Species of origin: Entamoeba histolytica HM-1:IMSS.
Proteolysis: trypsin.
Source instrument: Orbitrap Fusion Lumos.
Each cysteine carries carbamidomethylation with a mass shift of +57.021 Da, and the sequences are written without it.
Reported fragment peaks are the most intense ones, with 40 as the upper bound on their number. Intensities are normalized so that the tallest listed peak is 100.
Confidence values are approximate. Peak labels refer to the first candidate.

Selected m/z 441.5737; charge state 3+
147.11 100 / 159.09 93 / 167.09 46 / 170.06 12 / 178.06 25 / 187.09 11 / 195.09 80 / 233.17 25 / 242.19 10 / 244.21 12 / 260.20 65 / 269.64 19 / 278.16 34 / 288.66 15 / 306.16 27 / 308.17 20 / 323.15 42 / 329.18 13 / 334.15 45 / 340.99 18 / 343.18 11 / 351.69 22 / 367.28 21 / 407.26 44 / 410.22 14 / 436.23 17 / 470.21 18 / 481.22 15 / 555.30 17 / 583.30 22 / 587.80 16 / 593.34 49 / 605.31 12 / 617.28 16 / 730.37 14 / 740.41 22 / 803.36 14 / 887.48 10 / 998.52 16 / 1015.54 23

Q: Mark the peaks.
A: y1 +K = 147.11, y2 +L = 260.20, y3 +F = 407.26, y4 +W = 593.34, y5 +F = 740.41, y6 +F = 887.48, y7 +Q = 1015.54, y9 2+ +GH = 605.31, b3 +IGH = 308.17, b4 +Q = 436.23, b5 +F = 583.30, b6 +F = 730.37, y2-H2O = 242.19, y4-NH3 2+ = 288.66, y7-NH3 = 998.52, a5 = 555.30, int. GH-CO = 167.09, int. GH = 195.09, int. FW-CO = 306.16, int. GHQ = 323.15, int. FW = 334.15, int. GHQF = 470.21, int. FFW = 481.22, W immonium = 159.09

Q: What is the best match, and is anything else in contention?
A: {"IGHQFFWFLK": 0.99}

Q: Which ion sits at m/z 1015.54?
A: The signal at m/z 1015.54 corresponds to y7, namely the last 7 residues (QFFWFLK), charge 1+.